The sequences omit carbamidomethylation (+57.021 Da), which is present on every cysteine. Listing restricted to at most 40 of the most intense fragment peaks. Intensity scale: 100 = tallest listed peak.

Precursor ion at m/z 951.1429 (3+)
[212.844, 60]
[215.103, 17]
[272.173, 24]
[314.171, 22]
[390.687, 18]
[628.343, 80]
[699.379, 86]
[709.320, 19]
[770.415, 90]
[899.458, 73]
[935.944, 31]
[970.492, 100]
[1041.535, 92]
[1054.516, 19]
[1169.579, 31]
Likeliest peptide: VDGTEIEVPDHYTLLQAAEAAGAEVPR (confidence 0.90)
Modifications: none | Share of listed intensity explained: 78% | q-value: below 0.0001 | Organism: Brucella abortus | Observed mass: 2850.407 Da
Annotated peaks: 215.103 b2; 272.173 y2; 628.343 y6; 699.379 y7; 770.415 y8; 899.458 y9; 970.492 y10; 1041.535 y11; 1169.579 y12

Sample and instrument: The material is from Brucella abortus. Enzyme used for proteolysis: trypsin. Run on Q Exactive.